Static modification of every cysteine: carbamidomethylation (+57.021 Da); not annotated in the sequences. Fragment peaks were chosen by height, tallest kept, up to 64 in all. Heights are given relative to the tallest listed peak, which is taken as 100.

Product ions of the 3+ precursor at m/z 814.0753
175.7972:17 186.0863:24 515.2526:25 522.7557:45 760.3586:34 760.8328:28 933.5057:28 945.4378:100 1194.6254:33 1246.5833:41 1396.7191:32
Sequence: RGETASSAGQVMAFNGLTAETLTK [tentative]
Neutral mass: 2439.204 Da
Marked peaks: 186.0863 = internal-GQ, 515.2526 = b5, 522.7557 = b11^2, 760.3586 = b8, 945.4378 = b10, 1194.6254 = y11, 1246.5833 = b13, 1396.7191 = y13

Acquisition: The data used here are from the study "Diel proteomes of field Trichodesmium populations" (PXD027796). Recorded for this sample: organism: Trichodesmium; material: colonies of mixed morphology; setting: open ocean surface, subtropical Atlantic; extract: SDS protein extract, tryptic digest. The proteins had been digested by trypsin. Acquisition was done on Q Exactive HF.